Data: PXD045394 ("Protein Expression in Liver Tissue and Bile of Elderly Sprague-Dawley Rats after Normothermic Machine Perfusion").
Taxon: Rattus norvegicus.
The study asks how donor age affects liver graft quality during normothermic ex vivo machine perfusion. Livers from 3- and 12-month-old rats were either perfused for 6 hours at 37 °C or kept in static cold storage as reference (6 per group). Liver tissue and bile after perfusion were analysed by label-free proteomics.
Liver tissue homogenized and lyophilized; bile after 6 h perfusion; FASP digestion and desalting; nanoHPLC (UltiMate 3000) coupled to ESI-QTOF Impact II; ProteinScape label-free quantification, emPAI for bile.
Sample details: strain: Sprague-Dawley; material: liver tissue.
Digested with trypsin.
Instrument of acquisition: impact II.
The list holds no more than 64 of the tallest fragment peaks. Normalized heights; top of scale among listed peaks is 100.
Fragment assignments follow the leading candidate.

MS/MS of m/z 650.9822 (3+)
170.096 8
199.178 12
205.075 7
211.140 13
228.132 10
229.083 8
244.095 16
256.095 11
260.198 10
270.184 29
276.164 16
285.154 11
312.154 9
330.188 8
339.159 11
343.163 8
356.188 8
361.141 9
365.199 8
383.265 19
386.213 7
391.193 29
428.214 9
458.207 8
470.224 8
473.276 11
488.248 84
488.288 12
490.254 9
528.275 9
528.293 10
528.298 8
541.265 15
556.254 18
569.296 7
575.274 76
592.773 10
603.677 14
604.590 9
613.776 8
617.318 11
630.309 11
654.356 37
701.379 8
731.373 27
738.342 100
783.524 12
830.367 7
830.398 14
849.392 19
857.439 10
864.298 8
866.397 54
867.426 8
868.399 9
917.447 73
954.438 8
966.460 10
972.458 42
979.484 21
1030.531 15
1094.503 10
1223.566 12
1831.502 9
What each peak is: 738.342 y6 | 488.248 y4 | 575.274 y5 | 866.397 y7 | 972.458 b10 | 391.193 y3 | 979.484 y8 | 276.164 y2 | 630.309 b7 | 1094.503 y9 | 857.439 b9 | 228.132 int. VQ | 428.214 b5 | 490.254 y8 2+ | 343.163 int. VQD | 954.438 b10-H2O
Candidates, best first:
1) AAIGDTTVQDIQYSPDTR (confident, 99%)
Chemical formula: C82H131N23O32
Error: -4.2 ppm
Share of listed intensity explained: 44%
Cleavages seen: 10 of 17
Residues the ladder does not order: A1-D5, V8-Q9, T17-R18
Likely also present: GVLIWNASPSQK [z=2] - 383.265 b4 | 731.373 y7 | 917.447 y8 | 1030.531 y9